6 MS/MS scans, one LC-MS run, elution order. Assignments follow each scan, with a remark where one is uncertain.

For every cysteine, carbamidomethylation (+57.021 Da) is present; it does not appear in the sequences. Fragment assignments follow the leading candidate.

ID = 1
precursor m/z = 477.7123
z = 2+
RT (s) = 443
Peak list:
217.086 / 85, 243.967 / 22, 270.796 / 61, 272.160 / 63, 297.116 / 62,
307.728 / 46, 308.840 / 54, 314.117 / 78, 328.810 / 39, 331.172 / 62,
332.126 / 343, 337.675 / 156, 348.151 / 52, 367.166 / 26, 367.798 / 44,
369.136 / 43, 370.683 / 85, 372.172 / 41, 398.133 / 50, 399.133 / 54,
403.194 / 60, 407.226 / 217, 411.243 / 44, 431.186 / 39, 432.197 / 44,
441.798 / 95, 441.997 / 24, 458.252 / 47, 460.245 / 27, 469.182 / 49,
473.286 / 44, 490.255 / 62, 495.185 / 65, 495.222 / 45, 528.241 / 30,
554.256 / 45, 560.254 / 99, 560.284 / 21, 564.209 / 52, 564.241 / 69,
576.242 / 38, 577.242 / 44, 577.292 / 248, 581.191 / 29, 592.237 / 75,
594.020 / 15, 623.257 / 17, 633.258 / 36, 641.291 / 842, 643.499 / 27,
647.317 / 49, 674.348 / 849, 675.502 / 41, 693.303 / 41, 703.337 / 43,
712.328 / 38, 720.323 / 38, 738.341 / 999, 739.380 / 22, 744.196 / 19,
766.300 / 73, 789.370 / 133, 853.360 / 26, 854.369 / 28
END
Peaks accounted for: 407.226 is y3+; 554.256 is y4+; 641.291 is y5+; 738.341 is y6+; 853.360 is y7+; 217.086 is b2+; 577.292 is y5-CH4SO+; 674.348 is y6-CH4SO+; 720.323 is y6-H2O+; 789.370 is y7-CH4SO+; 314.117 is internal PSM[Oxidation]-H2O; 332.126 is internal PSM[Oxidation]; 398.133 is internal SM[Oxidation]Y; 495.185 is internal PSM[Oxidation]Y; 592.237 is internal PSM[Oxidation]YP; 854.369 is y7+ isotope
Candidates:
- TDPSM[Oxidation]YPK (prob. 99%)
Intensity explained: 64% | Order not shown by the fragments: Y6-K8

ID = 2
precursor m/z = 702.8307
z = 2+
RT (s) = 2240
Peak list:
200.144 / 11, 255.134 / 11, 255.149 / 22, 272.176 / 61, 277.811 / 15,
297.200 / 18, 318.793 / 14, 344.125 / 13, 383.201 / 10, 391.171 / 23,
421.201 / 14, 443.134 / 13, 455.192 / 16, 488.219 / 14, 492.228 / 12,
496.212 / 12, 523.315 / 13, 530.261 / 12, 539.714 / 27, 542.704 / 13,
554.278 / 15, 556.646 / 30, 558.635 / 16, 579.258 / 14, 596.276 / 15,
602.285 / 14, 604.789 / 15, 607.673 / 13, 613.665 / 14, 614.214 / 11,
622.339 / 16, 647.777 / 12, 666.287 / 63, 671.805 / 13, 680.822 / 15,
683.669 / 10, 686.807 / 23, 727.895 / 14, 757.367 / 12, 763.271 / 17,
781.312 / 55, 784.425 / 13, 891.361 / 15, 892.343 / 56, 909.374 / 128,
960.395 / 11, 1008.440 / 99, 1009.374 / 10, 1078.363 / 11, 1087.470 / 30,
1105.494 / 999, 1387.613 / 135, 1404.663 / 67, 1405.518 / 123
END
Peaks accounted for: 492.228 is y4+; 579.258 is y5+; 666.287 is y6+; 781.312 is y7+; 909.374 is y8+; 455.192 is y8++; 1008.440 is y9+; 1105.494 is y10+; 891.361 is y8-H2O+; 892.343 is y8-NH3+; 496.212 is y9-NH3++; 1087.470 is y10-H2O+; 272.176 is a2+; 1404.663 is prec+
Candidates:
- WLPVQDSSTEDK (prob. 99%)
Intensity explained: 66% | Order not shown by the fragments: W1-L2, T9-K12

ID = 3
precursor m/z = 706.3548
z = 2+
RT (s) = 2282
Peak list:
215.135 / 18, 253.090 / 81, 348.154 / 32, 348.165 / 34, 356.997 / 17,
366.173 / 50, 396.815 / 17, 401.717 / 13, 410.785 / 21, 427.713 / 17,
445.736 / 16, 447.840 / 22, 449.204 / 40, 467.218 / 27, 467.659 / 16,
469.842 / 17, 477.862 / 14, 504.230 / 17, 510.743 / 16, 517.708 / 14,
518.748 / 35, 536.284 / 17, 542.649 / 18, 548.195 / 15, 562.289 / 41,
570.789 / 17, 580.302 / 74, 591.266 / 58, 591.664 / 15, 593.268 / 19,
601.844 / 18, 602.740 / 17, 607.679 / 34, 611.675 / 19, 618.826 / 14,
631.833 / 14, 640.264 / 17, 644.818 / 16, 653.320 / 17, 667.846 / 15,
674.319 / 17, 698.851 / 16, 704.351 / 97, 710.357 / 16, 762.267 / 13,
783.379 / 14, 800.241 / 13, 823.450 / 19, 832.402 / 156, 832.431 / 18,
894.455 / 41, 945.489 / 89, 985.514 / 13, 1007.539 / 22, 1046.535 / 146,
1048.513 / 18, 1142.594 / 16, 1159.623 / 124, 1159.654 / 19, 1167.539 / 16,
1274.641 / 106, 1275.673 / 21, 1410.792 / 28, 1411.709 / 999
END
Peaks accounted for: 504.230 is y4+; 591.266 is y5+; 704.351 is y6+; 832.402 is y7+; 945.489 is y8+; 1046.535 is y9+; 1159.623 is y10+; 1274.641 is y11+; 253.090 is b2+; 366.173 is b3+; 467.218 is b4+; 580.302 is b5+; 1142.594 is y10-NH3+; 348.165 is b3-H2O+; 449.204 is b4-H2O+; 562.289 is b5-H2O+; 445.736 is b8-H2O++; 510.743 is b9-NH3++; 1411.709 is prec+
Candidates:
- HDITLQLSEAER (prob. 99%)
Intensity explained: 72% | Order not shown by the fragments: E9-R12

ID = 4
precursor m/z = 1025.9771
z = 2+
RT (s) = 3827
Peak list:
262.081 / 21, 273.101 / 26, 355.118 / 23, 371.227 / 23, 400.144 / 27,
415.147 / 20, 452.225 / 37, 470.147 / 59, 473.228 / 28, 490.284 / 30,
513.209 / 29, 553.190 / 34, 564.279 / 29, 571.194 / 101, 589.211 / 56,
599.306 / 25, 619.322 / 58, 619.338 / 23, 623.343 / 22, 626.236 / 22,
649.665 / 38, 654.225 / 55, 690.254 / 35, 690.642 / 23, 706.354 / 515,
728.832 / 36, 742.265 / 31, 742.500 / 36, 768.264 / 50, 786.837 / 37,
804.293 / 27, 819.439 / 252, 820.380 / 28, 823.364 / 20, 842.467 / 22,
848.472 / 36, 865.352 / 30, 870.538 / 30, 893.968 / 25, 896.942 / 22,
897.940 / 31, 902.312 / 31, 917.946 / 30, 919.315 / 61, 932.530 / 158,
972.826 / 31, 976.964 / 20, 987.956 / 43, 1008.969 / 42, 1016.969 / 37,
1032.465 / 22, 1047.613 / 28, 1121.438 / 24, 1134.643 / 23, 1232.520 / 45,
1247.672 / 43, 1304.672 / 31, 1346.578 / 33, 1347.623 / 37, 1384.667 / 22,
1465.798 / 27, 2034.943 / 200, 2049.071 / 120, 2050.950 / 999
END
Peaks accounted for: 490.284 is y4+; 619.322 is y5+; 706.354 is y6+; 819.439 is y7+; 932.530 is y8+; 1247.672 is y11+; 896.942 is y16++; 589.211 is b5+; 690.254 is b6+; 804.293 is b7+; 919.315 is b8+; 1232.520 is b11+; 371.227 is y3-H2O+; 355.118 is b3-H2O+; 470.147 is b4-H2O+; 571.194 is b5-H2O+; 902.312 is b8-NH3+; 1016.969 is prec-H2O++; 2050.950 is prec+
Candidates:
- EENDTTNDSLIISETELK (prob. 99%)
Intensity explained: 62% | Order not shown by the fragments: N3-T5, S9-L10, T15-K18

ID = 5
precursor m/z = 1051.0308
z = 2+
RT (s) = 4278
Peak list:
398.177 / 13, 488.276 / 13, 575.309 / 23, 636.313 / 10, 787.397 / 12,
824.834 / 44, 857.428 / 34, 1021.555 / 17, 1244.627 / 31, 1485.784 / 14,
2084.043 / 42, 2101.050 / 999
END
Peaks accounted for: 488.276 is y4+; 575.309 is y5+; 1244.627 is y11+; 857.428 is b8+; 2101.050 is prec+
Candidates:
- GQETISQLHSAFNLSELAR (prob. 60%)

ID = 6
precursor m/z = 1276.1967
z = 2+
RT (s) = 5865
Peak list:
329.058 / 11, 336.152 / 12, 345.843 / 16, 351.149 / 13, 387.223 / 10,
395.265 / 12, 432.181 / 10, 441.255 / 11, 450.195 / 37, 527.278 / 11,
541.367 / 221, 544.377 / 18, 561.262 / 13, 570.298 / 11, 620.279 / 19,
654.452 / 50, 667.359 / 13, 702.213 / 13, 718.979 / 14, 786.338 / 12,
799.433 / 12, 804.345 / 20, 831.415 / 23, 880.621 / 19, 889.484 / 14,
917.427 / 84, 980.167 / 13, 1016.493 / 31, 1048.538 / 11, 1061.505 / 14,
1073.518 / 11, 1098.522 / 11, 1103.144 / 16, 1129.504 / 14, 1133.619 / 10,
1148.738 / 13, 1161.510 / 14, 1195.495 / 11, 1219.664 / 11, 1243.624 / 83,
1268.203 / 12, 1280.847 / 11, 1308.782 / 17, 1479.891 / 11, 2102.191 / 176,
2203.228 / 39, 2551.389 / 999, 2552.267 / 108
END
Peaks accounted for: 541.367 is y5+; 654.452 is y6+; 880.621 is y8+; 1308.782 is y12+; 2102.191 is y20+; 2203.228 is y21+; 450.195 is b4+; 804.345 is b7+; 917.427 is b8+; 1016.493 is b9+; 1073.518 is b10+; 1243.624 is b12+; 432.181 is b4-H2O+; 786.338 is b7-H2O+; 2551.389 is prec+; 336.152 is internal AYT; 395.265 is internal LLPA
Candidates:
- NAYTPQEIVGGIPDSELLLPALLK (prob. 90%)
Intensity explained: 78% | Order not shown by the fragments: N1-Y3, P5-E7, G11-I12, P13-E16, P20-K24

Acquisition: The sample under study is from Bos taurus. The study follows proteome changes across preimplantation development of bovine embryos produced in vivo in superovulated, inseminated donor cows. Pools of embryos at successive stages (8-12 cell, morula, compact morula, blastocyst in these runs) were compared by label-free spectral counting, with pairwise comparisons between consecutive stages. Experimental condition: strain: Holstein (donor dams); material: pooled embryos; setting: developed in vivo; time: blastocyst. For digestion, trypsin was used. Note that the instrument was timsTOF Pro.